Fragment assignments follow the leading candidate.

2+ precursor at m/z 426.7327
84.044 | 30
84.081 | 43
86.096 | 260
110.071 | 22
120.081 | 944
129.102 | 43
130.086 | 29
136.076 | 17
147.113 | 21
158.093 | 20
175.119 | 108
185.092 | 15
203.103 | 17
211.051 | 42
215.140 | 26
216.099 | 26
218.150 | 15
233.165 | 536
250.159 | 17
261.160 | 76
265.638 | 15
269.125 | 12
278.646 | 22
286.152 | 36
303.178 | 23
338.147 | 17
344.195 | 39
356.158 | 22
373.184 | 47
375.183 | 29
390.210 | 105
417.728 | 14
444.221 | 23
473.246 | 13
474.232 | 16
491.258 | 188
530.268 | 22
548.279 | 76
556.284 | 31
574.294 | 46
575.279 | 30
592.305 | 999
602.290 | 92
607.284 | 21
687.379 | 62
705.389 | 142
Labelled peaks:
592.305	y(5)
120.081	imm F
233.165	a(2)
86.096	imm L/I
491.258	y(4)
705.389	y(6)
175.119	y(1)
390.210	y(3)
261.160	b(2)
687.379	y(6)-H2O
373.184	y(3)-NH3
574.294	y(5)-H2O
344.195	b(3)-H2O
286.152	y(2)-NH3
575.279	y(5)-NH3
84.044	imm Q-NH3
215.140	internal LT
216.099	internal SQ
303.178	y(2)
158.093	y(1)-NH3
203.103	internal TT
474.232	y(4)-NH3
185.092	internal TT-H2O
417.728	prec-H2O++
473.246	y(4)-H2O
Best match: FLTTSQR
Conf.: very strong
Modifications: none; Molecular formula: C37H61N11O12; Monoisotopic mass: 851.4501 Da; Precursor error: +0.9 ppm; Explained intensity: 86%; Backbone bonds with an ion: 6 of 6; Protein's organism: Pisum sativum; Precursor neutral mass: 851.451 Da

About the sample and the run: The sample is from Lathyrus oleraceus. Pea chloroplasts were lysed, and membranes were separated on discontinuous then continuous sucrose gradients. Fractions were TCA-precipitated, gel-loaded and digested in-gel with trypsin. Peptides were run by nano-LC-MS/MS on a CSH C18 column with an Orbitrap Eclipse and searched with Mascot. Sample details: material: chloroplast membrane fraction; extract: sucrose gradient membrane fraction, in-gel tryptic digest. Digested with trypsin. Source instrument: Orbitrap Eclipse.